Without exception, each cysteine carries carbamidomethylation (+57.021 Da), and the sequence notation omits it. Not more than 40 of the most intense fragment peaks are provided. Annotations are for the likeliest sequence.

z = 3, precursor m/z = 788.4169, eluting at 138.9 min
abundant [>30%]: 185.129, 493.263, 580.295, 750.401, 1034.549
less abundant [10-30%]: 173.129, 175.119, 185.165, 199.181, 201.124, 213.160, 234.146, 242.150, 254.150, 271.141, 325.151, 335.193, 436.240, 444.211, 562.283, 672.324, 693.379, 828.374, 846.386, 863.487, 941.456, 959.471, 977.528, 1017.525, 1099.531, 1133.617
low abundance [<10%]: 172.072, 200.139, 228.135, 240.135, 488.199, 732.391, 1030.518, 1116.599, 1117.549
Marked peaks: 234.146 = y2+, 335.193 = y3+, 436.240 = y4+, 493.263 = y5+, 580.295 = y6+, 693.379 = y7+, 750.401 = y8+, 863.487 = y9+, 977.528 = y10+, 1034.549 = y11+, 1133.617 = y12+, 185.129 = b2+, 242.150 = b3+, 444.211 = b5+, 672.324 = b7+, 846.386 = b9+, 959.471 = b10+, 1117.549 = b12+, 562.283 = y6-H2O+, 732.391 = y8-H2O+, 1017.525 = y11-NH3+, 1116.599 = y12-NH3+, 828.374 = b9-H2O+, 941.456 = b10-H2O+, 1099.531 = b12-H2O+, 172.072 = internal GN, 173.129 = internal SL-CO, 185.165 = internal LV-CO, 200.139 = internal NL-CO, 201.124 = internal SL, 213.160 = internal LV, 228.135 = internal NL, 271.141 = internal VGN
Call: ALGSDLDSSLASLVGNLGISGTTSK (99%)
Chemical formula: C99H171N27O39
Calculated mass: 2362.2227 Da
Cleavages seen: 18 of 24
Taxon: Felis catus
Neutral mass: 2362.229 Da
Stretches of unproven order: A1-L2, S4-D5, L6-D7, A11-S12, S24-K25

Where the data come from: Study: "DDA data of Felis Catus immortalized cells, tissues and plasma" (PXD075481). The sample under study is from Felis catus. The sample: material: brain tissue; health: healthy. Enzyme: trypsin. Instrument = Q Exactive HF; fragmentation = HCD.